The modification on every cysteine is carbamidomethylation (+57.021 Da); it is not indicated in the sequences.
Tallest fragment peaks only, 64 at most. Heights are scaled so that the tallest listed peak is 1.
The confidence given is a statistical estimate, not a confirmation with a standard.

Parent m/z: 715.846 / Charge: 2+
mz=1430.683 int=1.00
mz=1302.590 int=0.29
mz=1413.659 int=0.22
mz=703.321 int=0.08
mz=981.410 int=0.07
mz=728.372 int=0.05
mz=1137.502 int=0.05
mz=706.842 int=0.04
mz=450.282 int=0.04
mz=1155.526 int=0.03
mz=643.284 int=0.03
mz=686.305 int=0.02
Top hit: RAQMTDYDRFK
Est. probability: 90%
Calculated mass: 1429.6772 Da | Bonds covered: 3 of 10 | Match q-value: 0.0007 | From protein: Large ribosomal subunit protein eL14 (LOC113496656, A0A7E5VUD1) | Location: 101-111 | Measured neutral mass: 1429.677 Da | Residues whose order the peaks leave open: R1-D6, Y7-D8, F10-K11
Assignments:
ion	m/z
parent	1430.683
b6	703.321
b8	981.410
y5	728.372
b9	1137.502
parent-H2O++	706.842
y3	450.282

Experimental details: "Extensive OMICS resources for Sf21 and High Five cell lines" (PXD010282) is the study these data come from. Species in the dataset: Spodoptera frugiperda and Trichoplusia ni. Experimental condition: strain: High Five; material: cells; extract: tryptic peptides, high pH reversed-phase prefractionated; method: MaxQuant Andromeda peak list, HCD FTMS. The digest was prepared with trypsin. These are deconvoluted peaks, so an ion of higher charge, the precursor included, can appear at its 1+ m/z.